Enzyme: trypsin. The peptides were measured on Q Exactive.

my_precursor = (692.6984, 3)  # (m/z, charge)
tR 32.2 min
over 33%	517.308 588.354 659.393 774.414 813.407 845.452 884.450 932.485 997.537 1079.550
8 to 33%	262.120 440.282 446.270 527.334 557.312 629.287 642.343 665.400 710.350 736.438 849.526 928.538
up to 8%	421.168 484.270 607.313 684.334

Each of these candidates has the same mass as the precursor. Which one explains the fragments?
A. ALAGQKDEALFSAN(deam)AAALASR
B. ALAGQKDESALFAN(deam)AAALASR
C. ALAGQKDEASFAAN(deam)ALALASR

A, i.e. ALAGQKDEALFSAN(deam)AAALASR.

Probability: 99%
Assignments: y4+ at 446.270, y5+ at 517.308, y6+ at 588.354, b12-H2O++ at 607.313, y7+ at 659.393, y8+ at 774.414, b8+ at 813.407, y9+ at 845.452, b9+ at 884.450, y10+ at 932.485, b10+ at 997.537, y11+ at 1079.550